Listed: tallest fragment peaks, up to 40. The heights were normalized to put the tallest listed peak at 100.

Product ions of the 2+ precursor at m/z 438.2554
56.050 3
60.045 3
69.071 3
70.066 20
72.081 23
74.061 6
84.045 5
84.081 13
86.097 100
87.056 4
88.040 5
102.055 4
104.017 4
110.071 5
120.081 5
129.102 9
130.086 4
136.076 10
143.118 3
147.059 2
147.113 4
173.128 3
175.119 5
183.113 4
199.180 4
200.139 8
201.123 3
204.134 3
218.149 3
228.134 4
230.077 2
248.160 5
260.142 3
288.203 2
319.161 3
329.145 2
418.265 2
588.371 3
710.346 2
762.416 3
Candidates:
1. IC[Propionamide]AVGITK (98%)
Calculated mass: 874.4946 Da; Error: +1.9 ppm; Share of listed intensity explained: 61%; Cleavages seen: 5 of 7; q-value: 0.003; Protein match: Exportin-2 (CSE1L, P55060); Location: 841-848; Precursor neutral mass: 874.496 Da
Annotation:
m/z 72.081: Imm-V
m/z 74.061: Imm-T
m/z 84.081: Imm-K-17
m/z 86.097: Imm-L/I
m/z 129.102: y1-18
m/z 130.086: y1-17
m/z 147.113: y1
m/z 201.123: y4-17^2
m/z 228.134: internal-AVG
m/z 248.160: y2
m/z 260.142: a2
m/z 418.265: y4
m/z 588.371: y6
m/z 762.416: y7

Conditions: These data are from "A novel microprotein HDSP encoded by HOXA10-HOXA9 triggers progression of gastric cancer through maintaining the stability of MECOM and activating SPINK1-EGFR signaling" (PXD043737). The sample was prepared from Homo sapiens. The digestion used trypsin. Fragmentation was carried out by HCD, with Q Exactive HF as the instrument.